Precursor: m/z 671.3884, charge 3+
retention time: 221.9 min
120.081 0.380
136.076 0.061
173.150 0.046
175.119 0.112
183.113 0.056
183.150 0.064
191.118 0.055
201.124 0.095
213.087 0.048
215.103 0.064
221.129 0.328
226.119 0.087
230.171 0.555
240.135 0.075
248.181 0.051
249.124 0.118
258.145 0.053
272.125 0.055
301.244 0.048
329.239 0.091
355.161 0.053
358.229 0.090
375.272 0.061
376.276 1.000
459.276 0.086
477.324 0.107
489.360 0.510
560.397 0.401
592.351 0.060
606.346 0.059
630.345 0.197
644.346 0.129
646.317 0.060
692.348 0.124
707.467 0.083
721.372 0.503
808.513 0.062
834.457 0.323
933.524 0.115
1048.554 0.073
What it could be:
1. (+229.16)-QTFDIVDGVTFAIK(+229.16), 0.99
Theoretical neutral mass: 2011.1396 Da; Explained intensity: 78%; Backbone bonds with an ion: 12 of 13; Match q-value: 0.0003; Observed mass: 2011.143 Da
Peak annotations: F immonium 120.081; VT-H2O internal 183.113; VT internal 201.124; VD internal 215.103; TF-CO internal 221.129; intact tag 230.171; GVT-H2O internal 240.135; TF internal 249.124; GVT internal 258.145; VDG internal 272.125; b1 358.229; y1 376.276; b2 459.276; y2 489.360; y3 560.397; b3 606.346; y4 707.467; b4 721.372; y5 808.513; b5 834.457; b6 933.524; b7 1048.554

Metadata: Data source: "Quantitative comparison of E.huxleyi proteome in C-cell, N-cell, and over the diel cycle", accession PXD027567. organism=Emiliania huxleyi. For digestion, trypsin was used. Instrument: Q Exactive HF, HCD.